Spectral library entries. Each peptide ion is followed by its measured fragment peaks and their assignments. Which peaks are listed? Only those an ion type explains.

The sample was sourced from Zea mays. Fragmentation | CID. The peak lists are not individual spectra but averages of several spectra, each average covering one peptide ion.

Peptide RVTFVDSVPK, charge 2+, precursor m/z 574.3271
244.159 36 y2
359.693 9 b6^2
444.238 7 b8-17^2
565.301 12 precursor-18^2
700.367 6 b6-18
718.377 48 b6
787.405 15 b7-18
788.385 8 b7-17
791.413 10 y7
805.407 45 b7
806.422 31 b7 isotope
807.411 9 b7 2nd isotope
876.476 100 a8
887.453 7 b8-17
904.481 71 b8
905.471 47 b8 isotope
991.521 8 y9
Chance of being right: 99%

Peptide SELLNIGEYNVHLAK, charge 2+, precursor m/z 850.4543
330.159 37 b3
415.245 6 a4
443.243 14 b4
468.283 17 y4
529.289 6 a5
540.258 16 b5-17
557.284 37 b5
567.351 10 y5
642.369 10 a6
653.338 12 b6-17
670.365 32 b6
681.395 11 y6
742.402 11 y13^2
841.932 23 precursor-17^2
844.461 22 y7
973.494 16 y8
1030.518 100 y9
1143.603 20 y10
1257.644 25 y11
Chance of being right: 99%

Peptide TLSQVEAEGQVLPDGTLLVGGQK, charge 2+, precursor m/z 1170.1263
389.207 41 y4
488.274 20 y5
529.289 20 b5
601.354 18 y6
658.331 23 b6
729.367 25 b7
840.401 13 b8-18
858.410 40 b8
872.506 12 y9
915.428 12 b9
1043.486 27 b10
1084.586 100 y11
1142.554 39 b11
1161.608 19 precursor-17^2
1197.669 36 y12
1255.640 40 b12
1296.742 11 y13
1481.806 9 y15
Chance of being right: 99%

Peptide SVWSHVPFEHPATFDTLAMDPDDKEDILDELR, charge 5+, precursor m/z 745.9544
417.237 11 y3
597.264 16 b5
645.350 51 y5
668.349 20 a6
680.821 11 y11^2
696.333 47 b6
697.347 38 b6 isotope
729.346 100 y12^2
738.345 14 b13^2
758.433 17 y6
786.859 49 y13^2
787.363 59 y13^2 isotope
811.878 9 b14^2
852.383 41 y14^2
869.392 35 b15^2
873.455 20 y7
874.469 9 y7 isotope
887.897 50 y15^2
910.910 34 b16-18^2
911.412 46 b16-18^2 isotope
919.915 54 b16^2
976.461 21 b17^2
990.095 9 b26^3
1002.495 24 y8
Chance of being right: 99%

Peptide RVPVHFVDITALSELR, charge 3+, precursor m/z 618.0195
256.167 9 b2
288.200 5 y2
295.177 24 b5^2
295.674 10 b5^2 isotope
368.711 22 b6^2
418.241 21 b7^2
424.298 11 a4
452.291 70 b4
475.757 86 b8^2
504.269 25 y4
532.299 11 b9^2
561.354 13 a5
573.814 14 b10-18^2
582.826 14 b10^2
589.350 57 b5
609.334 9 b11-18^2
612.005 7 precursor-18^3
688.391 51 y6
736.401 16 b6
789.434 100 y7
902.520 33 y8
950.509 24 b8
1017.541 59 y9
1116.608 26 y10
1263.671 10 y11
Chance of being right: 99%